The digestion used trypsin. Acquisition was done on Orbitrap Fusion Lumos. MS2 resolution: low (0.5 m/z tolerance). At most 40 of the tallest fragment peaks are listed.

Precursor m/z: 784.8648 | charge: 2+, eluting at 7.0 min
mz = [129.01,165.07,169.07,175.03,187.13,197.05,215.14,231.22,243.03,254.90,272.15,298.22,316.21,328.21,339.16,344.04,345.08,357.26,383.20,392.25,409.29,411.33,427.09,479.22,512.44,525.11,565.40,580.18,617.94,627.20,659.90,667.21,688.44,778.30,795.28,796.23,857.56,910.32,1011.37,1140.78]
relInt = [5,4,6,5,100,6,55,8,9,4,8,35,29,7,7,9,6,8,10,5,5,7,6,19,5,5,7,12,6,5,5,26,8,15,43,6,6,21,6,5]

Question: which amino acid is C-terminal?
R, arginine.

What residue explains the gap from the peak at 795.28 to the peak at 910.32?
The residue matching the gap of 115.04 is aspartate (D), residue mass 115.03.

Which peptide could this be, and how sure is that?
TLTLETDQSTSGC(cam)R (prob. 99%)

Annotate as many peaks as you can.
175.03 = y1, 392.25 = y3, 479.22 = y4, 580.18 = y5, 667.21 = y6, 795.28 = y7, 910.32 = y8, 1011.37 = y9, 627.20 = y11^2, 215.14 = b2, 316.21 = b3, 778.30 = y7-NH3, 197.05 = b2-H2O, 298.22 = b3-H2O, 411.33 = b4-H2O, 187.13 = a2, 796.23 = y7+i

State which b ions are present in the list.
b2 and b3.

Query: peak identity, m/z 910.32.
m/z 910.32 represents y8, namely the last 8 residues (DQSTSGCR), charge 1+.

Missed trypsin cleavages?
Missed cleavages: none.

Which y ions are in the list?
y1, y3, y4, y5, y6, y7, y8, y9 and y11.